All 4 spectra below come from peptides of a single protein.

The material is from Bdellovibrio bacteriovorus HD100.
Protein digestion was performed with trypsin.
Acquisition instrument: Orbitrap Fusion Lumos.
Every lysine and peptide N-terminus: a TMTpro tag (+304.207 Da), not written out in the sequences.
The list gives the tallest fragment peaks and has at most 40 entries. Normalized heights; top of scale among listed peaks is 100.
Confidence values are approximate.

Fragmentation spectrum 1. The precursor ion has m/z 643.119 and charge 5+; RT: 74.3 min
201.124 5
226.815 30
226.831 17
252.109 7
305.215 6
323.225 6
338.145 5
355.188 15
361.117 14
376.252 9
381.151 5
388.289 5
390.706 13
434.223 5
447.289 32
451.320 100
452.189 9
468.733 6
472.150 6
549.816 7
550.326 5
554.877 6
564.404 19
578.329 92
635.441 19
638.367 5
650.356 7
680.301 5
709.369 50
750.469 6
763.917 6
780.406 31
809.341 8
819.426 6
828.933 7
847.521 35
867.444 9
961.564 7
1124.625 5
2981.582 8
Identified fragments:
- 451.32: y1 +K
- 564.40: y2 +I
- 635.44: y3 +A
- 750.47: y4 +D
- 847.52: y5 +P
- 961.56: y6 +N
- 549.82: y7++ +H
- 763.92: y11++
- 376.25: b1 +A
- 447.29: b2 +A
- 578.33: b3 +M
- 709.37: b4 +M
- 780.41: b5 +A
- 867.44: b6 +S
- 819.43: y12-H2O++
- 252.11: int. HN
- 338.15: int. AEH
- 361.12: int. GGMD
- 381.15: int. EHN
- 452.19: int. AEHN
- 305.22: intact tag
Top hit: AAMMASSEGGMDIEEVAEHNPDAIK
How sure: confident
Could also be: none close

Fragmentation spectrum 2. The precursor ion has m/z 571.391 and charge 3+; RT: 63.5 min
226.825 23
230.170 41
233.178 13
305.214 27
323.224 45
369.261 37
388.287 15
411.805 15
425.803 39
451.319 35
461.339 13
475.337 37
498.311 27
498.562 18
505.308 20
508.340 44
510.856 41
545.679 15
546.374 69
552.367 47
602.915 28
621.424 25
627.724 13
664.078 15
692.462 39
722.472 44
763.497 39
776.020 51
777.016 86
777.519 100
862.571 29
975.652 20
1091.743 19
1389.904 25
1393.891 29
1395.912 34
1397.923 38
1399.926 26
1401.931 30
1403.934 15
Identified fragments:
- 508.34: y2 +KG
- 621.42: y3 +I
- 692.46: y4 +A
- 763.50: y5 +A
- 862.57: y6 +V
- 975.65: y7 +I
- 369.26: b1++ +K
- 425.80: b2++ +I
- 475.34: b3++ +V
- 510.86: b4++ +A
- 1091.74: b5 +A
- 546.37: b5++
- 602.92: b6++ +I
- 305.21: intact tag
Top hit: KIVAAIKG
How sure: confident
Could also be: none close

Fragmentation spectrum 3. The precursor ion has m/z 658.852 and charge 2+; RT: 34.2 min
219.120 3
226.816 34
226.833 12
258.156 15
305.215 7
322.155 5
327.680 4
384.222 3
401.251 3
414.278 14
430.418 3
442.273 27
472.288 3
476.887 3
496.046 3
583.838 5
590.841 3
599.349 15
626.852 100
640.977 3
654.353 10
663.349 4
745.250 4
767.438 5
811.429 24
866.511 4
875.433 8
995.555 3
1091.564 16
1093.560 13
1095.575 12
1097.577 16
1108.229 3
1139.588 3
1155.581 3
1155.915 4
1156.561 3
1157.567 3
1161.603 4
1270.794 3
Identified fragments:
- 322.16: y2 +M[Oxidation]R
- 663.35: y5 +IVE
- 875.43: y7 +PD
- 442.27: b1 +H
- 654.35: b3 +PD
- 767.44: b4 +I
- 384.22: b4++
- 866.51: b5 +V
- 995.56: b6 +E
- 258.16: y2-CH4SO
- 599.35: y5-CH4SO
- 811.43: y7-CH4SO
- 414.28: a1
- 626.85: precursor-CH4SO++
- 305.22: intact tag
Top hit: HPDIVEM[Oxidation]R
How sure: confident
Could also be: none close

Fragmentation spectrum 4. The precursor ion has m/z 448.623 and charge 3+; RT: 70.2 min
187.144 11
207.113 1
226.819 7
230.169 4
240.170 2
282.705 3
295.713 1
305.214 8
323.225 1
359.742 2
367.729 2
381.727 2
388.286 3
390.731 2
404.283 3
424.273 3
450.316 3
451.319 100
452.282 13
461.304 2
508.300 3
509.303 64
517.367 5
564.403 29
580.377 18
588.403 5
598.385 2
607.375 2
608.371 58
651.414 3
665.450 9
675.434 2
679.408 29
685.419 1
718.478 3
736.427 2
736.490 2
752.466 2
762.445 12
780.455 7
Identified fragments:
- 451.32: y1 +K
- 564.40: y2 +L
- 282.71: y2++
- 665.45: y3 +T
- 736.49: y4 +A
- 452.28: b1 +F
- 509.30: b2 +G
- 608.37: b3 +V
- 679.41: b4 +A
- 780.46: b5 +T
- 718.48: y4-H2O
- 359.74: y4-H2O++
- 762.45: b5-H2O
- 580.38: a3
- 651.41: a4
- 752.47: a5
- 305.21: intact tag
Top hit: FGVATLK
How sure: confident
Could also be: none close

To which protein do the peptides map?
Succinate--CoA ligase [ADP-forming] subunit beta (sucC, Q6MGW1).

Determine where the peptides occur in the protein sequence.
FGVATLK (15-21), AAMMASSEGGMDIEEVAEHNPDAIK (121-145), HPDIVEMR (226-233), KIVAAIKG (380-387).

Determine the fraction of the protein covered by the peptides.
Sequence coverage is 12% (48 of 387 residues).